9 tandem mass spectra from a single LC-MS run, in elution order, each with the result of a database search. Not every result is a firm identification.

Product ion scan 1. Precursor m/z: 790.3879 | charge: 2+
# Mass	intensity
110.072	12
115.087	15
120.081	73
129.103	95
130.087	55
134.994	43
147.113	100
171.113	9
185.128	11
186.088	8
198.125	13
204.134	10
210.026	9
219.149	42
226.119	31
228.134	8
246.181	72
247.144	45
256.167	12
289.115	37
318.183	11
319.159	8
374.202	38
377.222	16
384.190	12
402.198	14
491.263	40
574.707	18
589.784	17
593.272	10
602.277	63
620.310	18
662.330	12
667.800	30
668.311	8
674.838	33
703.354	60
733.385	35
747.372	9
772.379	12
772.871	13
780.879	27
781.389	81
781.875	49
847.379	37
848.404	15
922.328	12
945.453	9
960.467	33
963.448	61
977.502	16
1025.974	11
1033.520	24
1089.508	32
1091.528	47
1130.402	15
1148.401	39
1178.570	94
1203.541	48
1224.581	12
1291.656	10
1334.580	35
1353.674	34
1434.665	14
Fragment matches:
147.11 y1 +K
246.18 y2 +V
377.22 y3 +M
491.26 y4 +N
620.31 y5 +E
733.39 y6 +I
848.40 y7 +D
963.45 y8 +D
1091.53 y9 +K
1178.57 y10 +S
589.78 y10^2+
1291.66 y11 +L
674.84 y12^2+ +G
703.35 y13^2+ +G
289.12 b4
402.20 b5 +L
847.38 b9
960.47 b10 +I
1089.51 b11 +E
1203.54 b12 +N
602.28 b12^2+
1334.58 b13 +M
667.80 b13^2+
129.10 y1-18
130.09 y1-17
945.45 y8-18
384.19 b5-18
593.27 b12-18^2+
374.20 a5
781.39 parent-18^2+
781.88 parent-17^2+
171.11 GL internal
228.13 GGL internal
Potential peptides:
1) SSGGLSKDDIENMVK (prob. 99%)
Bonds covered: 13 of 14

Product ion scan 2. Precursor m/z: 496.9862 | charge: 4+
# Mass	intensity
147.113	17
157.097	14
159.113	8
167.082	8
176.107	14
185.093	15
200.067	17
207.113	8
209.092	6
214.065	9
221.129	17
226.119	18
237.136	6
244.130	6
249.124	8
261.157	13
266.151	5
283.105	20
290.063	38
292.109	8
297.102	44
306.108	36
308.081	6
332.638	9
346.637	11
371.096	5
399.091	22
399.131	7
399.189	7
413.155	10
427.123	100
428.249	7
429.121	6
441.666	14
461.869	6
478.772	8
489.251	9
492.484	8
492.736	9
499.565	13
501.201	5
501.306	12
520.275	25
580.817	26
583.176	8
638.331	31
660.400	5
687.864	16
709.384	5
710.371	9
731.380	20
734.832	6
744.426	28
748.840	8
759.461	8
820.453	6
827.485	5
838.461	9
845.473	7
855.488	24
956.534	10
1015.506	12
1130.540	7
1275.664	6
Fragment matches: none made
Potential peptides: none found

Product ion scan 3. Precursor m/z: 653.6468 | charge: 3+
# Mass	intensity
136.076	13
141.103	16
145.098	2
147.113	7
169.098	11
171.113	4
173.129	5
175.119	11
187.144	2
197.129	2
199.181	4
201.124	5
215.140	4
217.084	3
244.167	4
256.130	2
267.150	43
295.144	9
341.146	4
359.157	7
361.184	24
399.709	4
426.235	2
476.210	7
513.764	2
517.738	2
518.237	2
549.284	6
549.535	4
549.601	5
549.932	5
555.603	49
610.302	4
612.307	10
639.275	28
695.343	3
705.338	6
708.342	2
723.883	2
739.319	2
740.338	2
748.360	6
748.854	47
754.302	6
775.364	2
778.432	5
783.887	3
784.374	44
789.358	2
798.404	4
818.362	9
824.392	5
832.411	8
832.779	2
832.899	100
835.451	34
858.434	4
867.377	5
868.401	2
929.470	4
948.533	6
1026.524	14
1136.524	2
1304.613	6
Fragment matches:
175.12 y1 +R
361.18 y3 +GE
476.21 y4 +N(deam)
639.28 y5 +Y
754.30 y6 +D
612.31 y10^2+
705.34 y12^2+ +AD
748.85 y13^2+ +S
784.37 y14^2+ +A
832.90 y15^2+ +P
555.60 y15^3+
295.14 b2 +FF
740.34 y13-17^2+
775.36 y14-18^2+
824.39 y15-17^2+
267.15 a2
141.10 PA-28 internal
169.10 PA internal
173.13 TV-28 internal
201.12 TV internal
256.13 PAS internal
136.08 Imm-Y
Potential peptides:
1) FFPASADRTVIDYN(deam)GER (prob. 99%)
Bonds covered: 10 of 16

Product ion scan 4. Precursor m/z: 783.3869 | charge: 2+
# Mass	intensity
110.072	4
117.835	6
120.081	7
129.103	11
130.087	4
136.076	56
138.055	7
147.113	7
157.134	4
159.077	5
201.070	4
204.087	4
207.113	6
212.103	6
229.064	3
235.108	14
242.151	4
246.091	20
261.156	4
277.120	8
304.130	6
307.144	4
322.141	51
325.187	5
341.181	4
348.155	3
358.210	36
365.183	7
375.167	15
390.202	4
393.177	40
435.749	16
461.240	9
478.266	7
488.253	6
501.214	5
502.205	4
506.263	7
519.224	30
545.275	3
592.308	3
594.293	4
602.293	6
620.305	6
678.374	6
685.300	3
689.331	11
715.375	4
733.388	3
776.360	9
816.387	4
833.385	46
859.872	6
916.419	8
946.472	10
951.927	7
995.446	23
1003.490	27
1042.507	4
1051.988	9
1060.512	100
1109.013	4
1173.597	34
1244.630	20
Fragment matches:
147.11 y1 +K
519.22 y4 +C(cam)PN(deam)
689.33 y6 +GI
776.36 y7 +S
833.39 y8 +G
946.47 y9 +L
1003.49 y10 +G
1060.51 y11 +G
1173.60 y12 +L
1244.63 y13 +A
159.08 b2 +SA
322.14 b3 +Y
393.18 b4 +A
506.26 b5 +L
620.31 b7 +GG
733.39 b8 +L
129.10 y1-18
130.09 y1-17
341.18 y3-18
501.21 y4-18
1042.51 y11-18
304.13 b3-18
375.17 b4-18
488.25 b5-18
545.28 b6-18
602.29 b7-18
715.38 b8-18
365.18 a4
478.27 a5
592.31 a7
207.11 AY-28 internal
235.11 AY internal
242.15 ALG internal
136.08 Imm-Y
Potential peptides:
1) SAYALGGLGSGIC(cam)PN(deam)K (prob. 65%)

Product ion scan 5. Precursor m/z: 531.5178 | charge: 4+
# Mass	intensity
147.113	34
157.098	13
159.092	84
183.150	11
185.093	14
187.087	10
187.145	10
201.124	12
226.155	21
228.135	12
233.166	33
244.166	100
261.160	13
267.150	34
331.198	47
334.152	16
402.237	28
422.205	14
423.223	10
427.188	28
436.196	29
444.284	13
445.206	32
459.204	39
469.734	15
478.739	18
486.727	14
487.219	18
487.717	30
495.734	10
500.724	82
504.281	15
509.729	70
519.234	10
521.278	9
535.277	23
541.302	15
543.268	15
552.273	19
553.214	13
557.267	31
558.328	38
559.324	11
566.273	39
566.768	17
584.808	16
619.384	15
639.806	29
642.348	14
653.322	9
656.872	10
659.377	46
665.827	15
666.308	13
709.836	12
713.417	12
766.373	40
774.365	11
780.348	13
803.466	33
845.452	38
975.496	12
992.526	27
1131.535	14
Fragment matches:
147.11 y1 +K
244.17 y2 +P
331.20 y3 +S
444.28 y4 +L
558.33 y5 +N
659.38 y6 +T
845.45 y7 +W
423.22 y7^2+
992.53 y8 +F
553.21 b6
666.31 b7 +I
780.35 b8 +N
459.20 b9^2+ +H
509.73 b10^2+ +T
1131.54 b11 +I
566.27 b11^2+
639.81 b12^2+ +F
226.16 y2-18
157.10 y3-18^2+
541.30 y5-17
642.35 y6-17
975.50 y8-17
500.72 b10-18^2+
557.27 b11-18^2+
774.37 b14-18^2+
185.09 SP internal
201.12 LS internal
228.14 IN internal
233.17 IF-28 internal
261.16 IF internal
159.09 Imm-W
Potential peptides:
1) FN(-nh3)GGGHINHTIFWTNLSPK (prob. 60%)
2) FNGGGHIN(-nh3)HTIFWTNLSPK (prob. 10%)

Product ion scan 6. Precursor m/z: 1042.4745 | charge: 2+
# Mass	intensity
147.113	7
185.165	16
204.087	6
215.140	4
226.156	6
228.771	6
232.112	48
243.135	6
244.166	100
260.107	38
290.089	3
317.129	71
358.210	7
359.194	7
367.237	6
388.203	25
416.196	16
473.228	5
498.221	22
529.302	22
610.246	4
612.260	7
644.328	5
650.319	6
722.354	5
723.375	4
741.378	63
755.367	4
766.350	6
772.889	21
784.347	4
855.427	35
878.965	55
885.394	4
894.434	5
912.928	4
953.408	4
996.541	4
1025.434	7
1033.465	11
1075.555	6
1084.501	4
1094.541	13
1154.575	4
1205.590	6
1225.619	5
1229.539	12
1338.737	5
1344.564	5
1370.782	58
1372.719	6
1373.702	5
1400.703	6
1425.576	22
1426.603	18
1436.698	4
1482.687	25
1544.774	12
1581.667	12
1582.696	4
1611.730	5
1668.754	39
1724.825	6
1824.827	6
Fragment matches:
147.11 y1 +K
244.17 y2 +P
359.19 y3 +D
529.30 y5 +GI
644.33 y6 +D
741.38 y7 +P
855.43 y8 +N
1482.69 y14
1611.73 y15 +E
1668.75 y16 +G
1824.83 y18 +GV
912.93 y18^2+
260.11 b2 +C(cam)V
317.13 b3 +G
416.20 b4 +V
1229.54 b12
226.16 y2-18
723.38 y7-18
1025.43 b11-18
232.11 a2
388.20 a4
1033.47 parent-18^2+
498.22 PDGID internal
Potential peptides:
1) C(cam)VGVGESD(-h2o)GSIWNPDGIDPK (prob. 45%)
2) C(cam)VGVGESDGS(-h2o)IWNPDGIDPK (prob. 25%)
3) C(cam)VGVGES(-h2o)DGSIWNPDGIDPK (prob. 15%)

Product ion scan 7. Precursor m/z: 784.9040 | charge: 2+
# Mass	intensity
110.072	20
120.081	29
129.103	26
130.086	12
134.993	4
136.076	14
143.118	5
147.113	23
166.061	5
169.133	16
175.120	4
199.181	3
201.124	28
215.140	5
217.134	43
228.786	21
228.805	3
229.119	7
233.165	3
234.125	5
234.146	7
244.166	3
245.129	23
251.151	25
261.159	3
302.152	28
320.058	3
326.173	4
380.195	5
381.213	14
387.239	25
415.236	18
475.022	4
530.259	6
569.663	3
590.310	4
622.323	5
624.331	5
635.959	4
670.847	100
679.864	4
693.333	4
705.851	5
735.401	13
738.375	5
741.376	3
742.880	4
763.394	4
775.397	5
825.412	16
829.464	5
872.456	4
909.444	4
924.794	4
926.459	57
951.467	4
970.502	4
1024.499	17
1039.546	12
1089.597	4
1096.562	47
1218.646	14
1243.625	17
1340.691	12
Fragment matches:
147.11 y1 +K
234.15 y2 +S
381.21 y3 +F
624.33 y6 +SGV
738.38 y7 +N
825.41 y8 +S
926.46 y9 +T
1039.55 y10 +I
1096.56 y11 +G
1243.63 y12 +F
622.32 y12^2+
1340.69 y13 +P
670.85 y13^2+
229.12 b2 +DI
326.17 b3 +P
530.26 b5 +FG
129.10 y1-18
130.09 y1-17
909.44 y9-17
201.12 a2
215.14 IT internal
217.13 PF-28 internal
245.13 PF internal
302.15 PFG internal
415.24 IPFG internal
120.08 Imm-F
Potential peptides:
1) DIPFGITSNSGVFSK (prob. 99%)
Bonds covered: 11 of 14

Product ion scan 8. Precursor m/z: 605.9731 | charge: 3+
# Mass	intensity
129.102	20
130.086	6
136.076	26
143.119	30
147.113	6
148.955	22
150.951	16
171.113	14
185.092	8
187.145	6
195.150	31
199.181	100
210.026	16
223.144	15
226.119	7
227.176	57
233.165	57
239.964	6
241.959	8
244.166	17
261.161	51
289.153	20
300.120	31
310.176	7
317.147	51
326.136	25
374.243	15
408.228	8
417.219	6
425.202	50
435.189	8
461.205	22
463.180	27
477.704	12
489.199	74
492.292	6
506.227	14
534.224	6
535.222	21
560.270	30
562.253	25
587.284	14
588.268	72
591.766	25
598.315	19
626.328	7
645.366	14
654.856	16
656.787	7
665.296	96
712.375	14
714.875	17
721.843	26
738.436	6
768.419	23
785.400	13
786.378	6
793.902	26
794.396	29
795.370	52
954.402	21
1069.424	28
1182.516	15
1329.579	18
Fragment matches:
417.22 y3 +NQR
317.15 y5^2+ +TD
954.40 y8 +SD(-h2o)H
477.70 y8^2+
1069.42 y9 +D
535.22 y9^2+
1182.52 y10 +I
591.77 y10^2+
1329.58 y11 +F
665.30 y11^2+
721.84 y12^2+ +I
795.37 y13^2+ +F
227.18 b2 +IL
374.24 b3 +F
656.79 y11-17^2+
786.38 y13-18^2+
199.18 a2
408.23 FIF internal
Potential peptides:
1) ILFIFIDSD(-h2o)HTDNQR (prob. 40%)
2) ILFIFIDSDHTD(-h2o)NQR (prob. 30%)
3) ILFIFIDS(-h2o)DHTDNQR (prob. 15%)
4) ILFIFIDSDHT(-h2o)DNQR (prob. 10%)

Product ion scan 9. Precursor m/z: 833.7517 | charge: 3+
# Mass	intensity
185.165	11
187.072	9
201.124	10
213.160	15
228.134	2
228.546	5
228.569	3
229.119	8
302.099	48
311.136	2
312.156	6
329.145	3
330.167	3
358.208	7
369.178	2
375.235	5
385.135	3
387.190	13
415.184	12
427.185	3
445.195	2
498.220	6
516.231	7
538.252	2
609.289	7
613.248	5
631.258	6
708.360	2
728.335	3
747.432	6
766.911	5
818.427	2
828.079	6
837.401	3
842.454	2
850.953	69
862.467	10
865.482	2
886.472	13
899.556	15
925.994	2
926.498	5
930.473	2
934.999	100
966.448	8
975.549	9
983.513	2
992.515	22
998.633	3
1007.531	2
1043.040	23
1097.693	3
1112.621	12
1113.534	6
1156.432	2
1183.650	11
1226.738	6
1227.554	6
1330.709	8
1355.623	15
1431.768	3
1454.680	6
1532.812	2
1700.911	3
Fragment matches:
375.24 y3 +LSR
747.43 y7
862.47 y8 +D
975.55 y9 +L
1112.62 y10 +H
1183.65 y11 +A
1330.71 y12 +F
1431.77 y13 +T
1532.81 y14 +T
766.91 y14^2+
1700.91 y16 +PA
850.95 y16^2+
886.47 y17^2+ +A
935.00 y18^2+ +P
992.52 y19^2+ +D
1043.04 y20^2+ +T
187.07 b2 +AD
302.10 b3 +D
415.18 b4 +L
516.23 b5 +T
631.26 b6 +D
358.21 y3-17
925.99 y18-18^2+
926.50 y18-17^2+
983.51 y19-18^2+
498.22 b5-18
613.25 b6-18
387.19 a4
828.08 parent-17^3+
185.17 VL-28 internal
201.12 TV internal
213.16 VL internal
229.12 DL internal
312.16 DLT-18 internal
330.17 DLT internal
445.20 DDLT internal
Potential peptides:
1) ADDLTDPAPATTFAHLDATTVLSR (prob. 99%)
Bonds covered: 16 of 23

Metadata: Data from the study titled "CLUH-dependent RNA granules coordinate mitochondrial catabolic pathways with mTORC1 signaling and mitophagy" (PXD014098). This sample is of Mus musculus origin. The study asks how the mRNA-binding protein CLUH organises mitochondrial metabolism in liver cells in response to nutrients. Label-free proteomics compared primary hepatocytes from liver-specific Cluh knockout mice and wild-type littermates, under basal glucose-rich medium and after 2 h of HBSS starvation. Sample conditions: material: primary hepatocytes; genotype: liver-specific Cluh knockout. Protease: trypsin. Data were collected with HCD fragmentation on Q Exactive.